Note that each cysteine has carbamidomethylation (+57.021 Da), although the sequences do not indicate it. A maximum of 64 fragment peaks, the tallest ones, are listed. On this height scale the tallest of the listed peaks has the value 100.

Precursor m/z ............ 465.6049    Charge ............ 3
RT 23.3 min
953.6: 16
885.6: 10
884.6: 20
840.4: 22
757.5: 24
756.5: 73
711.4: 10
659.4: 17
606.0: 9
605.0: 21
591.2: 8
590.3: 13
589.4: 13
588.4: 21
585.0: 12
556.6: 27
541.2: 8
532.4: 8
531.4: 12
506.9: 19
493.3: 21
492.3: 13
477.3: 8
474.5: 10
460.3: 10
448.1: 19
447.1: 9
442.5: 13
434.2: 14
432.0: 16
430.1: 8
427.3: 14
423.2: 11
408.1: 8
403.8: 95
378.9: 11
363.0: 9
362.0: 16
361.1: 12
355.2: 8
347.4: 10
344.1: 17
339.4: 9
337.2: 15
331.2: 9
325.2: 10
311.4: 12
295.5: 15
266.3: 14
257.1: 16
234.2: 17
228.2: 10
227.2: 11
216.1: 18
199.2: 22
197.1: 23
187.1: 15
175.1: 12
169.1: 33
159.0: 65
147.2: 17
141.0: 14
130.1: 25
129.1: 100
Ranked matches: {"DAPVKKPAGPSISK": "very high, 99%"}
Formula: C62H107N17O19
Calculated mass: 1393.7929 Da
Explained intensity: 53%
Bond coverage: 11 of 13
Protein: Myosin light chain 6B (Myl6b, Q8CI43)
Position in protein: 6-19
Protein's organism: Mus musculus
Measured neutral mass: 1393.793 Da
Order taken from the database: D1-A2, P10-S11
Matched peaks: 129.1 -> y1-H2O | 403.8 -> y12+++ | 756.5 -> y8 | 159.0 -> a2 | 169.1 -> b2-H2O | 556.6 -> y11++ | 757.5 -> y8 M+1 | 588.4 -> y6 | 605.0 -> y12++ | 493.3 -> b5-H2O | 884.6 -> y9 | 506.9 -> y10++ | 147.2 -> y1 | 659.4 -> y7 | 234.2 -> y2 | 187.1 -> b2 | 531.4 -> y5 | 378.9 -> y8++ | 885.6 -> y9 M+1 | 347.4 -> y3 | 355.2 -> a4

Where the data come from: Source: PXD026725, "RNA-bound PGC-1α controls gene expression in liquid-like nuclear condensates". The sample material stems from Mus musculus. The sample was digested using trypsin. Expect fragment mass errors of up to 0.5 m/z.